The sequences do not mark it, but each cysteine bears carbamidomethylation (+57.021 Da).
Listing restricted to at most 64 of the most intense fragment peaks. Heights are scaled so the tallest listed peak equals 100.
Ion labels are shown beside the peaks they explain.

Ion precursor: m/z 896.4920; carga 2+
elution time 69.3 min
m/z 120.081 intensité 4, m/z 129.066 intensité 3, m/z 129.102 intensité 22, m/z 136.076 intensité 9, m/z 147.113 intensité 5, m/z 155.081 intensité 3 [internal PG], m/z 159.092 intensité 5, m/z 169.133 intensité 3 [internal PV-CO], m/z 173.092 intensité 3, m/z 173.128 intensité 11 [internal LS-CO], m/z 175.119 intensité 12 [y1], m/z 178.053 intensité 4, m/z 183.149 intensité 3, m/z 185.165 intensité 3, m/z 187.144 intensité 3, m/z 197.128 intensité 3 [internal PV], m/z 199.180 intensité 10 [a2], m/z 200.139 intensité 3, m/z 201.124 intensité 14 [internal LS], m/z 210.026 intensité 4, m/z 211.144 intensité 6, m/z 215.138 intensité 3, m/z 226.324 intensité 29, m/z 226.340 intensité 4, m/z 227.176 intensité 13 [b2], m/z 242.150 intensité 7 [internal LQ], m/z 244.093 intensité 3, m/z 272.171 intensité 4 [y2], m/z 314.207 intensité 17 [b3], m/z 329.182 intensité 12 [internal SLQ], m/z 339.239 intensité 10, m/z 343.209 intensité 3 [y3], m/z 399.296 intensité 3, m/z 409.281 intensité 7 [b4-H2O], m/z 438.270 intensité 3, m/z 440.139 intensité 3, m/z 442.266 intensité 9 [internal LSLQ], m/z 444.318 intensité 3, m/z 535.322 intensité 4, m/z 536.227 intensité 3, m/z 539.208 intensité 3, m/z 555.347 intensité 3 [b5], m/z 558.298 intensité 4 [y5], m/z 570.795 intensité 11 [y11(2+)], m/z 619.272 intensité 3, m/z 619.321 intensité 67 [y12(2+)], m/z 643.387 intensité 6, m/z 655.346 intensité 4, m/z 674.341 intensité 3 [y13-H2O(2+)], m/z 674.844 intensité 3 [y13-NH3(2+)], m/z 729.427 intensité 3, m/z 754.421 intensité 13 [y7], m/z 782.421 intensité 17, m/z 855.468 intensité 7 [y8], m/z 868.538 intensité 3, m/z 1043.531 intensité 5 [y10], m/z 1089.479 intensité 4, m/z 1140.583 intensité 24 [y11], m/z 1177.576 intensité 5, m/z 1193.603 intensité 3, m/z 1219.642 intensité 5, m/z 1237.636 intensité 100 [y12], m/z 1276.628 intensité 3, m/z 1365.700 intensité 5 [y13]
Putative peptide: LLSLQPPGMTPVSQAPR
Estimated confidence: 0.99
Other possibilities: n/a
Modified residues: none
Elemental formula: C79H134N22O23S
Mass error: -1.0 ppm
Protein match: Coronin-7 (Coro7, O35828)
Precursor neutral mass: 1790.969 Da
Order taken from the database: G8-M9, P11-V12, S13-Q14

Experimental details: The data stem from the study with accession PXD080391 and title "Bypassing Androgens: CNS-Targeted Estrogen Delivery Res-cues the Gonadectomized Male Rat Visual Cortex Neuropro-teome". Species of origin: Rattus norvegicus. Conditions of this sample: strain: Brown Norway; material: visual cortex. Digested with trypsin. The mass spectrometer used for acquisition was Orbitrap Exploris 480.